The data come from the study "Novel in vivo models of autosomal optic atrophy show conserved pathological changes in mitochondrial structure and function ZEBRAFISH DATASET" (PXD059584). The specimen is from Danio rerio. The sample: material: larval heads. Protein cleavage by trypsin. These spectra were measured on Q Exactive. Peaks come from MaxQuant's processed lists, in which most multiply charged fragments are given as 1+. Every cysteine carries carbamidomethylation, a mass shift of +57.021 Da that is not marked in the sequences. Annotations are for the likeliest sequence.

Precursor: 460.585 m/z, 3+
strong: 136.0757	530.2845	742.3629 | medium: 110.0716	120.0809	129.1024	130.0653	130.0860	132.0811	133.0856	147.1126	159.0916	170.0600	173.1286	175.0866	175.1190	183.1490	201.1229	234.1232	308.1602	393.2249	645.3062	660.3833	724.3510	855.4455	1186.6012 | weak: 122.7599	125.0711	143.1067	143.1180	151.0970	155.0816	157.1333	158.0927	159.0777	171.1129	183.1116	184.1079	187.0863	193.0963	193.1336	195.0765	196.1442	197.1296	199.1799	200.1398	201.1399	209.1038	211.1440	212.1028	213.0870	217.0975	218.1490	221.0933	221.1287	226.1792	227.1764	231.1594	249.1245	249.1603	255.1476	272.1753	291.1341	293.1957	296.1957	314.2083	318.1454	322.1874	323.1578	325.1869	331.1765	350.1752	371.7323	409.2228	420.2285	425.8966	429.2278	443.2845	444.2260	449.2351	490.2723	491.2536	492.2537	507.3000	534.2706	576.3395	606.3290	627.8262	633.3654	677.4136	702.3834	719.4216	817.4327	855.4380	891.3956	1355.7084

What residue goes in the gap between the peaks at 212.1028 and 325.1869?
Gap: 113.0841 | Match: leucine or isoleucine (L/I) | Residue mass: 113.0841

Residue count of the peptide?
The peptide has 12 residues.

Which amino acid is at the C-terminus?
R (arginine).

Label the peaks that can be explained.
* 175.1190 = y1
* 322.1874 = y2
* 393.2249 = y3
* 530.2845 = y4
* 645.3062 = y5
* 323.1578 = y5^2
* 742.3629 = y6
* 855.4455 = y7
* 212.1028 = b2
* 325.1869 = b3
* 158.0927 = y1-17
* 724.3510 = y6-18
* 195.0765 = b2-17
* 308.1602 = b3-17
* 184.1079 = a2
* 173.1286 = internal LS-28
* 183.1116 = internal LS-18
* 183.1490 = internal PL-28
* 199.1799 = internal LI-28
* 201.1229 = internal LS
* 209.1038 = internal HA
* 211.1440 = internal PL
* 213.0870 = internal PD
* 227.1764 = internal LI
* 296.1957 = internal LSL-18
* 314.2083 = internal LSL
* 110.0716 = immonium H
* 120.0809 = immonium F

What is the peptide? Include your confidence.
#1 NPLSLIPDHAFR: 99%

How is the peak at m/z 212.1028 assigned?
mz=212.1028; ion=b2; description=the first 2 residues (NP), charge 1+

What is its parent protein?
Chad (chad, Q7SYE5), residues 233 to 244.

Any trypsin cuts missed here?
Zero.